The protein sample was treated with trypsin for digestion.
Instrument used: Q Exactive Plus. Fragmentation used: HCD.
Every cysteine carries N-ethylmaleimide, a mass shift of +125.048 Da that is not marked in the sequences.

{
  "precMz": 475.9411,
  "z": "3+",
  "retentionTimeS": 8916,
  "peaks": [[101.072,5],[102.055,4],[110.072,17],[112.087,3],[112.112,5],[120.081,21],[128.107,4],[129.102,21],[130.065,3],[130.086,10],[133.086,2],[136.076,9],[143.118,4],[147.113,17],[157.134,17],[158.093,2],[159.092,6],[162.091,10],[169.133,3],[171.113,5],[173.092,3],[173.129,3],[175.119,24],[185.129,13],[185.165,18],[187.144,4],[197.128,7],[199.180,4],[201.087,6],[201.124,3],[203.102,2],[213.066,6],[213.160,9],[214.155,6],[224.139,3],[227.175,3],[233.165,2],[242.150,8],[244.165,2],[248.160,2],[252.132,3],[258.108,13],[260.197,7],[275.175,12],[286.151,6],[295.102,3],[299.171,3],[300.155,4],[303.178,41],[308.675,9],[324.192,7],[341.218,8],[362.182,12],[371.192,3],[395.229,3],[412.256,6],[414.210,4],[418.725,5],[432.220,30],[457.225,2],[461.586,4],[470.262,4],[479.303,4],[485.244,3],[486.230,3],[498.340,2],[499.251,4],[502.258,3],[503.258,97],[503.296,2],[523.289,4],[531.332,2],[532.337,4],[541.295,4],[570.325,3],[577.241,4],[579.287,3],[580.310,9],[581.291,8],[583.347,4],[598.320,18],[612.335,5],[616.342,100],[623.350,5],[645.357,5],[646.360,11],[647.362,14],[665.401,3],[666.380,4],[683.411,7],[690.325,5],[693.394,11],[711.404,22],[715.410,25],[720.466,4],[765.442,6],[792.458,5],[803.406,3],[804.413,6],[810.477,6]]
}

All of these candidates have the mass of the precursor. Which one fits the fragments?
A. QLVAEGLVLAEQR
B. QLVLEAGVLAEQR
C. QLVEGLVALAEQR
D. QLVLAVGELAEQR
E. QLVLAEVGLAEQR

Candidate A, QLVAEGLVLAEQR. Totals of matched b and y ions: 15 for A, 13 for B, 11 for C, 10 for D and 10 for E.

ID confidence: very high, 99%
Annotation: 175.12 (y1 +R), 303.18 (y2 +Q), 432.22 (y3 +E), 503.26 (y4 +A), 252.13 (y4^2), 616.34 (y5 +L), 308.68 (y5^2), 715.41 (y6 +V), 242.15 (b2 +QL), 341.22 (b3 +V), 412.26 (b4 +A), 541.30 (b5 +E), 598.32 (b6 +G), 711.40 (b7 +L), 810.48 (b8 +V), 158.09 (y1-NH3), 286.15 (y2-NH3), 414.21 (y3-H2O), 485.24 (y4-H2O), 486.23 (y4-NH3), 224.14 (b2-H2O), 324.19 (b3-NH3), 395.23 (b4-NH3), 523.29 (b5-H2O), 580.31 (b6-H2O), 581.29 (b6-NH3), 693.39 (b7-H2O), 792.46 (b8-H2O), 101.07 (a1), 214.16 (a2), 570.33 (a6), 683.41 (a7), 470.26 (parent-NH3^3), 143.12 (int(VA-CO)), 157.13 (int(LA-CO)), 171.11 (int(VA)), 173.09 (int(AE-CO)), 185.13 (int(LA)), 185.17 (int(LV-CO)), 201.09 (int(AE)), 213.16 (int(LV)), 258.11 (int(EQ)), 300.16 (int(VAE)), 371.19 (int(AEGL)), 102.06 (immonium E), 112.09 (immonium R-NH3)